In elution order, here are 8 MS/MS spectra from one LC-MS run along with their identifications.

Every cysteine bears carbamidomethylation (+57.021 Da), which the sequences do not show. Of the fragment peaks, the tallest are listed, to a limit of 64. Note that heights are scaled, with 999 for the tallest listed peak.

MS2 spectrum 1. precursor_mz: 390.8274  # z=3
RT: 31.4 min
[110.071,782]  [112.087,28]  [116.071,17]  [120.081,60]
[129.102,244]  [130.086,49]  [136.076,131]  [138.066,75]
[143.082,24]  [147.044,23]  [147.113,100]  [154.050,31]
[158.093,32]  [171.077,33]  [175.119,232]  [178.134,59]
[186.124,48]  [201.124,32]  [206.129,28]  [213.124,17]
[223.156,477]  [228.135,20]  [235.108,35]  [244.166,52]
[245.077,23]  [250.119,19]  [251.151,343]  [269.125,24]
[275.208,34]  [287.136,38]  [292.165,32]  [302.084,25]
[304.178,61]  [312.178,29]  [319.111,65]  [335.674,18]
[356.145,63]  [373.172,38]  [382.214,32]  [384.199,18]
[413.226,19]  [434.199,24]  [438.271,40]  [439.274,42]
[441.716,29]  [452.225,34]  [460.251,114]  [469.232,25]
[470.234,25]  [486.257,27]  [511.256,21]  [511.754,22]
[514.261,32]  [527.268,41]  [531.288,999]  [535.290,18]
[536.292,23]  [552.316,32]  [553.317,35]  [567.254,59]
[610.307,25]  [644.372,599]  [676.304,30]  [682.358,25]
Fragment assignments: 110.071 is immonium H; 112.087 is immonium R-17; 120.081 is immonium F; 158.093 is y1-17; 171.077 is b2-64; 175.119 is y1; 312.178 is y2; 413.226 is y3; 527.268 is y4; 610.307 is y5-64
Candidate sequences:
  SM[+15.9949]DFM[+15.9949]NTHR - 0.95
Modified residues: oxidation on M2 and oxidation on M5
Precursor error: +0.8 ppm
Bonds covered: 4 of 8
Order not shown by the fragments: S1-M5

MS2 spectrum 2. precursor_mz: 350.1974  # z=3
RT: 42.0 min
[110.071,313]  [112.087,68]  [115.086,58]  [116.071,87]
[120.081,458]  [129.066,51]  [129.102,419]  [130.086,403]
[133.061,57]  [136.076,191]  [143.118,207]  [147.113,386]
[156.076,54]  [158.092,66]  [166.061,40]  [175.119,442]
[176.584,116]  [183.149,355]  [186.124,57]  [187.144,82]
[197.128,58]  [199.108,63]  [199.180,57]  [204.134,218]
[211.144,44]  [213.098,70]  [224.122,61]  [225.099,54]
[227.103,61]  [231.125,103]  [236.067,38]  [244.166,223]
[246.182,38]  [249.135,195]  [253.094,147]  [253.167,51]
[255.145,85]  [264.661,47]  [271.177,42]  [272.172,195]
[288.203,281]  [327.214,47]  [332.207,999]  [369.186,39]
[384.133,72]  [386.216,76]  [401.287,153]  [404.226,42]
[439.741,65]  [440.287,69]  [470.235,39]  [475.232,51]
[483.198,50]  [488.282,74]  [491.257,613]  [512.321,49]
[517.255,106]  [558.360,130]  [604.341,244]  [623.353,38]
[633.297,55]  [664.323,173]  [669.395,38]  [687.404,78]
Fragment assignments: 112.087 is immonium R-17; 129.102 is y1-18; 130.086 is y1-17; 136.076 is immonium Y; 143.118 is a2; 147.113 is y1; 246.182 is y2; 327.214 is b3; 439.741 is y7^2
Candidate sequences:
  GLRPSEYVK - 0.90
Modified residues: none
Precursor error: -0.9 ppm
Bonds covered: 4 of 8
Order not shown by the fragments: G1-L2, P4-Y7

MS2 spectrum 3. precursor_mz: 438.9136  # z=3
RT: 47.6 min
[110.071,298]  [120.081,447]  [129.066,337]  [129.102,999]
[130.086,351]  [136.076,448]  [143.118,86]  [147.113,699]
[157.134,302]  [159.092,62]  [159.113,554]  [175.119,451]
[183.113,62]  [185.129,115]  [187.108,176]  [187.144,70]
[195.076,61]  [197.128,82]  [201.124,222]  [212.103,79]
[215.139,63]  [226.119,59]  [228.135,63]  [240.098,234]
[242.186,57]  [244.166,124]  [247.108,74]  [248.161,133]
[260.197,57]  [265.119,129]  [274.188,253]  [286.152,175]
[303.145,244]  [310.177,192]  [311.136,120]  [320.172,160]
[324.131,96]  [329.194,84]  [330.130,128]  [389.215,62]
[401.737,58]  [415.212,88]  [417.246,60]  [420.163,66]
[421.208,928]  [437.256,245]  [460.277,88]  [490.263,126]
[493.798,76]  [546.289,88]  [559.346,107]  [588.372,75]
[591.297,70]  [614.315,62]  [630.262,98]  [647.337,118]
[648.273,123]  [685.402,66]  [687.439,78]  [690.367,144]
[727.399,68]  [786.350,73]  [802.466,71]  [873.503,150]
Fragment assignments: 129.102 is y1-18; 130.086 is y1-17; 147.113 is y1; 240.098 is b2-18; 242.186 is y2-18; 260.197 is y2; 311.136 is b3-18; 401.737 is y7^2; 437.256 is y8^2; 460.277 is y4; 493.798 is y9^2; 559.346 is y5; 687.439 is y6; 802.466 is y7; 873.503 is y8
Candidate sequences:
  EQAIADKVEAIK - 0.99
Modified residues: none
Precursor error: -0.1 ppm
Bonds covered: 8 of 11
Order not shown by the fragments: E1-A3, E9-A10

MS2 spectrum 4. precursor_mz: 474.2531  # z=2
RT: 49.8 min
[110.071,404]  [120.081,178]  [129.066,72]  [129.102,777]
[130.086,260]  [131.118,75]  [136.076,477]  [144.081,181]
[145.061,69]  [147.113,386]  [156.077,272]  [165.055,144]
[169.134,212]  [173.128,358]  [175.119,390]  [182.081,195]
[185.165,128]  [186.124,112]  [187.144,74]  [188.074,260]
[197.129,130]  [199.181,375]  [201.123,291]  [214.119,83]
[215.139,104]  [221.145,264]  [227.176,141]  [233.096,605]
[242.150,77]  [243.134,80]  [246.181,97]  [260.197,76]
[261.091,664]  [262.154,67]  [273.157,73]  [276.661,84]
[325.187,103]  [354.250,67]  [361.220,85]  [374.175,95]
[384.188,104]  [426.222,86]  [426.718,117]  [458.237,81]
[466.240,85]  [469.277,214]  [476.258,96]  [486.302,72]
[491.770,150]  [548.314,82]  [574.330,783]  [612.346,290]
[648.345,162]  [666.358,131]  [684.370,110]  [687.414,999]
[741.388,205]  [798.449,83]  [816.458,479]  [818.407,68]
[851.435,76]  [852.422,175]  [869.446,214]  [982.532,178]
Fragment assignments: 175.119 is y1; 233.096 is a2; 261.091 is b2; 262.154 is y2; 361.220 is y3; 374.175 is b3; 458.237 is y4-17; 574.330 is y5; 687.414 is y6; 798.449 is y7-18; 816.458 is y7
Candidate sequences:
  MEIVNVSR - 0.99
Modified residues: none
Precursor error: +1.1 ppm
Bonds covered: 6 of 7
Order not shown by the fragments: V4-N5
Looks chimeric with: SGKPVQSLIIQEHGGTLK [z=4] - 145.061 is b2; 147.113 is y1; 260.197 is y2; 273.157 is b3; 469.277 is b5; 612.346 is y6; 684.370 is b7; 741.388 is y7; 869.446 is y8; 982.532 is y9

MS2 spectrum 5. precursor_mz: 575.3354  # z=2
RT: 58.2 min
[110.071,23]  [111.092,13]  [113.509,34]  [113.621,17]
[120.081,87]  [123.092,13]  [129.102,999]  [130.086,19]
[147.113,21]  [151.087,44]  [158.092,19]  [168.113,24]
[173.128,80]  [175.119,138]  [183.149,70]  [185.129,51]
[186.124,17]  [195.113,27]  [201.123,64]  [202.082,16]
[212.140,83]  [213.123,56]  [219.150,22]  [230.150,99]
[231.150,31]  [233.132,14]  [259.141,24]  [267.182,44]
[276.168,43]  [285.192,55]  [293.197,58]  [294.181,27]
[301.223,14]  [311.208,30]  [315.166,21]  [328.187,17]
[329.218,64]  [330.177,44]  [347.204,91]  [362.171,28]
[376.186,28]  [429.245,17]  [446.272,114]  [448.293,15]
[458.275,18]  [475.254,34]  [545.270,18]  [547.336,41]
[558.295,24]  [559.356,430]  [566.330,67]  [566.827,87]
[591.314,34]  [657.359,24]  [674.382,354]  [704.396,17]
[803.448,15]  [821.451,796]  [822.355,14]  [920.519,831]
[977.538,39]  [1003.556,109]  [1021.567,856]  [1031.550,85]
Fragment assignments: 120.081 is immonium F; 158.092 is y1-17; 173.128 is internal-TV-28; 175.119 is y1; 201.123 is internal-TV; 212.140 is b2-18; 213.123 is b2-17; 230.150 is b2; 259.141 is y2-17; 276.168 is y2; 301.223 is a3; 311.208 is b3-18; 328.187 is internal-DLV; 329.218 is b3; 330.177 is y3-17; 347.204 is y3; 362.171 is internal-VFD; 376.186 is internal-FDL; 429.245 is y4-17; 446.272 is y4; 458.275 is b4-18; 475.254 is internal-VFDL; 559.356 is y5; 566.330 is precursor-18^2; 566.827 is precursor-17^2; 591.314 is b5; 657.359 is y6-17; 674.382 is y6; 704.396 is b6; 803.448 is y7-18; 821.451 is y7; 920.519 is y8; 1003.556 is y9-18; 1021.567 is y9
Candidate sequences:
  KTVFDLVATR - 0.99
Modified residues: none
Precursor error: +0.8 ppm
Bonds covered: 9 of 9
Order not shown by the fragments: none

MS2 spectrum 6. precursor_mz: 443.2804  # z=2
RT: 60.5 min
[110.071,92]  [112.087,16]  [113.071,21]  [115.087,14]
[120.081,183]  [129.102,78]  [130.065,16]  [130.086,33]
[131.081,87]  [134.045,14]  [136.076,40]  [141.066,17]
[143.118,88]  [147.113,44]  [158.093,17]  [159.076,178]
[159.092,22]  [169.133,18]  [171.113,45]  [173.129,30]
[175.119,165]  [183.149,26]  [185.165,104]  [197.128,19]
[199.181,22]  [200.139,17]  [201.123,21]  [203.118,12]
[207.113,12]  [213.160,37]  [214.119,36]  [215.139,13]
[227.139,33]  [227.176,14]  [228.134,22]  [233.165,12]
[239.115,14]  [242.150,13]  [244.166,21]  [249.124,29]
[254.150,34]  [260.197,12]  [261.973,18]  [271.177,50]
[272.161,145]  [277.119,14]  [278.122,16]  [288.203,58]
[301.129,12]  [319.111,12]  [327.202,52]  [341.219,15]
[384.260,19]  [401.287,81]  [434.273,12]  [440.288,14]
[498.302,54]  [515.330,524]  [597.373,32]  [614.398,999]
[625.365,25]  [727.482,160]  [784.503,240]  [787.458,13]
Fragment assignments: 112.087 is immonium R-17; 131.081 is a2; 141.066 is b2-18; 143.118 is internal-GI-28; 158.093 is y1-17; 159.076 is b2; 171.113 is internal-GI; 175.119 is y1; 185.165 is internal-IV-28; 199.181 is internal-LL-28; 200.139 is internal-NL-28; 213.160 is internal-IV; 214.119 is internal-VN; 227.176 is internal-LL; 228.134 is internal-NL; 244.166 is a3; 254.150 is b3-18; 271.177 is y2-17; 272.161 is b3; 288.203 is y2; 327.202 is internal-IVN; 341.219 is internal-NLL; 384.260 is y3-17; 401.287 is y3; 434.273 is precursor-18^2; 440.288 is internal-IVNL; 498.302 is y4-17; 515.330 is y4; 597.373 is y5-17; 614.398 is y5; 727.482 is y6; 784.503 is y7
Candidate sequences:
  TGIVNLLR - 0.99
Modified residues: none
Precursor error: +2.1 ppm
Bonds covered: 7 of 7
Order not shown by the fragments: none

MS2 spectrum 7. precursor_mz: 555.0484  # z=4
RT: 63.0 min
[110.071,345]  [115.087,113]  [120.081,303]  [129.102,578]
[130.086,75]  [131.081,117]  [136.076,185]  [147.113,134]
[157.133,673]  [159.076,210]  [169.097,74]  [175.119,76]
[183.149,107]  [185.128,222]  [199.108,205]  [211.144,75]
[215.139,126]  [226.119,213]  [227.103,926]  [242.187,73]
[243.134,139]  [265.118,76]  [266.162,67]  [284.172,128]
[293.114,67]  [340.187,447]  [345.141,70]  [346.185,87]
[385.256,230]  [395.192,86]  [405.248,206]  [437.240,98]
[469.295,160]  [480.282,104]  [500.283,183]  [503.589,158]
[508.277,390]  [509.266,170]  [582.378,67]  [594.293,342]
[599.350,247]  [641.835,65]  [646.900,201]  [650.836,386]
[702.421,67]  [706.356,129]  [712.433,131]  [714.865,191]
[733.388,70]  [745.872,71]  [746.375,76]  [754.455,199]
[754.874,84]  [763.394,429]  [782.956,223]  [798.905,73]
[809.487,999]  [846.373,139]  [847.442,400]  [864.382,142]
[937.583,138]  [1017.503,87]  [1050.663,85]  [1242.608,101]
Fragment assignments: 110.071 is immonium H; 120.081 is immonium F; 129.102 is y1-18; 130.086 is y1-17; 147.113 is y1; 157.133 is a2; 185.128 is b2; 266.162 is y2-18; 284.172 is y2; 340.187 is internal-LPE; 437.240 is internal-PEIP; 508.277 is internal-PEIPA; 509.266 is y12^3; 594.293 is y9^2; 641.835 is y10-18^2; 650.836 is y10^2; 706.356 is y11-17^2; 714.865 is y11^2; 754.874 is y12-17^2; 763.394 is y12^2; 798.905 is y13^2; 847.442 is y14^2
Candidate sequences:
  ALPEIPAPQIFVRDEEQHK - 0.99
Modified residues: none
Precursor error: +2.5 ppm
Bonds covered: 9 of 18
Order not shown by the fragments: A1-L2, P3-I5, F11-Q17

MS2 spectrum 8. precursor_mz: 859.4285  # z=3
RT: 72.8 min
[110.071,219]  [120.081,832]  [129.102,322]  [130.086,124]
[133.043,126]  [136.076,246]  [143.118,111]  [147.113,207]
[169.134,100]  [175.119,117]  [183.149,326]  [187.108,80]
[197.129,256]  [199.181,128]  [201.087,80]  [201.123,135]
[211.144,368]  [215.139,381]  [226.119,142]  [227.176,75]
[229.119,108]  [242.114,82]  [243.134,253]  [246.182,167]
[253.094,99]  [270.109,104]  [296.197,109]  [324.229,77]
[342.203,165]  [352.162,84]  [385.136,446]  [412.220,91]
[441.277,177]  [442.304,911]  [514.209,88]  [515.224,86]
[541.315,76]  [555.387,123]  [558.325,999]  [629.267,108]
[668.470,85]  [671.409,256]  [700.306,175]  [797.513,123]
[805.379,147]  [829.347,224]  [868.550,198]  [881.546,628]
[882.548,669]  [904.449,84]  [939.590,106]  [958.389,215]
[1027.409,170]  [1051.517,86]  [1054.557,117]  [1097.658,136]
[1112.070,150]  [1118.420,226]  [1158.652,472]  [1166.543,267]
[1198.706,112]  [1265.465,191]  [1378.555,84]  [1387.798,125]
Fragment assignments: 110.071 is immonium H; 120.081 is immonium F; 129.102 is y1-18; 130.086 is y1-17; 133.043 is immonium C(cam); 136.076 is immonium Y; 147.113 is y1; 246.182 is y2; 253.094 is b2; 296.197 is internal-PVV; 324.229 is internal-LIP; 352.162 is b3; 442.304 is y4; 515.224 is b4; 555.387 is y5; 629.267 is b5; 668.470 is y6; 700.306 is b6; 797.513 is y7; 829.347 is b7; 868.550 is y8; 939.590 is y9; 958.389 is b8; 1097.658 is y11; 1118.420 is b9; 1198.706 is y12
Candidate sequences:
  HDVYNAEECFLTGTAAELIPVVK - 0.99
Modified residues: only the fixed ones
Precursor error: +0.3 ppm
Bonds covered: 18 of 22
Order not shown by the fragments: H1-D2, F10-L11, G13-T14, P20-V21

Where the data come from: The peptides come from proteins digested with trypsin. Which instrument and fragmentation? Orbitrap Exploris 480 and HCD.